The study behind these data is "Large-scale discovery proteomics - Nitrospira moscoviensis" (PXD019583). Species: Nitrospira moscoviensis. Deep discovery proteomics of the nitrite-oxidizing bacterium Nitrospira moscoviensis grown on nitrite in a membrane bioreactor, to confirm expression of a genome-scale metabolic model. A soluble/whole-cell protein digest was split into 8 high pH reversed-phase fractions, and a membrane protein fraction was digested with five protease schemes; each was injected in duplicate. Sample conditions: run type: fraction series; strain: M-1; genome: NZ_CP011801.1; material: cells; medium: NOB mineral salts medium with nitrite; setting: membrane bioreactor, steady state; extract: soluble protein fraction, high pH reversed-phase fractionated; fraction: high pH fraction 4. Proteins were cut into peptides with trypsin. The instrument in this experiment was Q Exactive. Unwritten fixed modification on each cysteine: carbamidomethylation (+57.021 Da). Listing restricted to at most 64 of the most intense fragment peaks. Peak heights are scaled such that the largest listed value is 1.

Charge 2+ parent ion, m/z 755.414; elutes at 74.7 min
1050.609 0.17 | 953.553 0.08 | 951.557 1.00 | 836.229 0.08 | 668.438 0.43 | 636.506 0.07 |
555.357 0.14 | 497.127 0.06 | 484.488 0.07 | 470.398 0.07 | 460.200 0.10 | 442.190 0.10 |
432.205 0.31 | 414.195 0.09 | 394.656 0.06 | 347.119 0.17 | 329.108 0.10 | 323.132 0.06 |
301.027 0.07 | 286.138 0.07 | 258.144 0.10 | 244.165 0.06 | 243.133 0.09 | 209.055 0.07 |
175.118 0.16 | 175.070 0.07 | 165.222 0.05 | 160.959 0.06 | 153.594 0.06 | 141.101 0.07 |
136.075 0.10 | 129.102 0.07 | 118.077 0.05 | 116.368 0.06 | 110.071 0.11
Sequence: SSDGIVPADIPVLAR [99%]
PTMs: none; Formula: C66H112N18O22; Theoretical neutral mass: 1508.8199 Da; Bond coverage: 7 of 14; Protein: histidine kinase (NITMOv2_3234, A0A0K2GFK1); Location: 229-243; Neutral mass: 1508.813 Da; Order not fixed by the main ion series: D3-G4, P7-D9, P11-A14
Matched peaks:
b2	175.07
y1	175.12
internal DGI	286.14
b4-H2O	329.11
b4	347.12
a5	432.21
b5-H2O	442.19
b5	460.20
y5	555.36
y6	668.44
y9	951.56
y10	1050.61